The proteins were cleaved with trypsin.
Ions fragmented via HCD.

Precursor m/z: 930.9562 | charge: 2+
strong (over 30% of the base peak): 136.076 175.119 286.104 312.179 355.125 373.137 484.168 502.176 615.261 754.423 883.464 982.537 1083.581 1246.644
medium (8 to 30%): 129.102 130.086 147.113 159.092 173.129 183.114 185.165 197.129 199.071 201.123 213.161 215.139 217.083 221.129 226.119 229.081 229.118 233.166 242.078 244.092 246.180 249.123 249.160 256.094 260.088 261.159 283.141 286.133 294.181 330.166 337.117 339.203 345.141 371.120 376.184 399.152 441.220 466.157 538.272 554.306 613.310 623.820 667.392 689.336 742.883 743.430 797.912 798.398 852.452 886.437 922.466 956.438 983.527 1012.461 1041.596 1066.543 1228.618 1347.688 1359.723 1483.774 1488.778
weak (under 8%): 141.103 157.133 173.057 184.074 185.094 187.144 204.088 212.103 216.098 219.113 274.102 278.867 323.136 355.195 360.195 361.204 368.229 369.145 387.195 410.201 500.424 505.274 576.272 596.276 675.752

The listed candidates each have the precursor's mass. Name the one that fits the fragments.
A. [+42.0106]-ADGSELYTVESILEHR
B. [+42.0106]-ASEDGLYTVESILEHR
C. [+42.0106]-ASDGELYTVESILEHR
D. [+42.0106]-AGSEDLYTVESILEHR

A

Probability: 0.99
Fragment assignments:
175.119  y1+
312.179  y2+
441.220  y3+
554.306  y4+
667.392  y5+
754.423  y6+
883.464  y7+
982.537  y8+
1083.581  y9+
1246.644  y10+
623.820  y10++
1359.723  y11+
1488.778  y12+
229.081  b2+
286.104  b3+
373.137  b4+
502.176  b5+
615.261  b6+
1066.543  y9-NH3+
1228.618  y10-H2O+
355.125  b4-H2O+
484.168  b5-H2O+
345.141  a4+
173.057  int DG
173.129  int TV-CO
183.114  int TV-H2O
199.071  int SE-H2O
201.123  int TV
217.083  int SE
229.118  int VE
242.078  int DGS-H2O
256.094  int GSE-H2O
260.088  int DGS
274.102  int GSE
330.166  int SEL
136.076  immonium Y